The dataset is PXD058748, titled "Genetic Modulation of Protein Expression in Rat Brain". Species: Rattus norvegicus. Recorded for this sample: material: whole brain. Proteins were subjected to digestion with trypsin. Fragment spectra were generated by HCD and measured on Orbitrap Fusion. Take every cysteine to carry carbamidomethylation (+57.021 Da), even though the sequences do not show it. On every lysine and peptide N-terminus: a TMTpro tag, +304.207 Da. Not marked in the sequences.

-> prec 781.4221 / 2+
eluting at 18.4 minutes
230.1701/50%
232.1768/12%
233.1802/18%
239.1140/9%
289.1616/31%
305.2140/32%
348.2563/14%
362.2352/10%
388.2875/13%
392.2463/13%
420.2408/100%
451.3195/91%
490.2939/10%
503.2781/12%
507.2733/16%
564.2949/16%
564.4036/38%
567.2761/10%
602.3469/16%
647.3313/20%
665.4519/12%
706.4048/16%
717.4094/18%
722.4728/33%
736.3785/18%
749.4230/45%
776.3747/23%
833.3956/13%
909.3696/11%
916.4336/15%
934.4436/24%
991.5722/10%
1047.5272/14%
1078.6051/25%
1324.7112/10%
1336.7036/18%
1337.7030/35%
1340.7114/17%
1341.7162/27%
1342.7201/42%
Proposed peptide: DSGM(ox)EGTLK - 99%
Chemical formula: C53[13C]14H114N12[15N]4O23S | Cleavages seen: 7 of 8 | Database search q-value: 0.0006 | Taxon: Rattus norvegicus | Order not fixed by the main ion series: M4-E5
Peak assignments:
* 305.2140 = intact tag
* 392.2463 = a1
* 420.2408 = b1
* 451.3195 = y1
* 507.2733 = b2
* 564.2949 = b3
* 564.4036 = y2
* 647.3313 = b4-CH4SO
* 665.4519 = y3
* 722.4728 = y4
* 749.4230 = precursor-CH4SO^2+
* 776.3747 = b5-CH4SO
* 833.3956 = b6-CH4SO
* 934.4436 = b7-CH4SO
* 991.5722 = y7-CH4SO
* 1047.5272 = b8-CH4SO
* 1078.6051 = y8-CH4SO